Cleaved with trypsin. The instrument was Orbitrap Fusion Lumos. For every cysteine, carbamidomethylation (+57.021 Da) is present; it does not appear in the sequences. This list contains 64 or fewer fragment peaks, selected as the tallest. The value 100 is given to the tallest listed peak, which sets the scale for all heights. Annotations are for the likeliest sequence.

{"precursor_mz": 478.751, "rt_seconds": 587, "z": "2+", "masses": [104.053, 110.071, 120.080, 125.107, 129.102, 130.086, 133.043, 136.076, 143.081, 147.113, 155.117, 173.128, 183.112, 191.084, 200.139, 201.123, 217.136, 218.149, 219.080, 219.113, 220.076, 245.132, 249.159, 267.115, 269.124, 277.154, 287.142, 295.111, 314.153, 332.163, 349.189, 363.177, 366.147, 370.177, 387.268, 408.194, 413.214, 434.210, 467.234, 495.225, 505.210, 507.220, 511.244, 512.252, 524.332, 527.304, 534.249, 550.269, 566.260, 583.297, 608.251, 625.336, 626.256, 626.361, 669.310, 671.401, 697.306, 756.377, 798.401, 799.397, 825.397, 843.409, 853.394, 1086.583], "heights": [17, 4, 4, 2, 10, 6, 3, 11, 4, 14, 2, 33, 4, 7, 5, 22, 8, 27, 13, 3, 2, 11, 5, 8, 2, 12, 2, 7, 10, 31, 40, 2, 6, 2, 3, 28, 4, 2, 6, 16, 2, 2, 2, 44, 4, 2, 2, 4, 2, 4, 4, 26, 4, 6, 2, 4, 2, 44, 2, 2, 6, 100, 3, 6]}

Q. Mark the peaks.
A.
- M immonium, 104.053
- y1-H2O, 129.102
- y1-NH3, 130.086
- Y immonium, 136.076
- y1, 147.113
- a2, 173.128
- b2-H2O, 183.112
- int. SM-CO, 191.084
- y2-H2O, 200.139
- b2, 201.123
- int. ML-CO, 217.136
- y2, 218.149
- int. SM, 219.080
- int. ML, 245.132
- int. LY-CO, 249.159
- int. YM-CO, 267.115
- int. LY, 277.154
- int. YM, 295.111
- b3-H2O, 314.153
- b3, 332.163
- y3, 349.189
- int. YMA, 366.147
- y6-NH3^2, 370.177
- int. MLY, 408.194
- y4-NH3, 495.225
- y4, 512.252
- y5, 625.336
- y6, 756.377
- y7-H2O, 825.397
- y7, 843.409

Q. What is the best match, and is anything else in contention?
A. ISMLYMAK
Match probability: 0.99

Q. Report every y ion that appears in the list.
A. y1, y2, y3, y4, y5, y6 and y7.

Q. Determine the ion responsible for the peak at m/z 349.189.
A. The peak at m/z 349.189 is the ion y3, which here means the last 3 residues (MAK), charge 1+.

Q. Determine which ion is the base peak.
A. For m/z 843.409, the assignment is y7: the last 7 residues (SMLYMAK), charge 1+.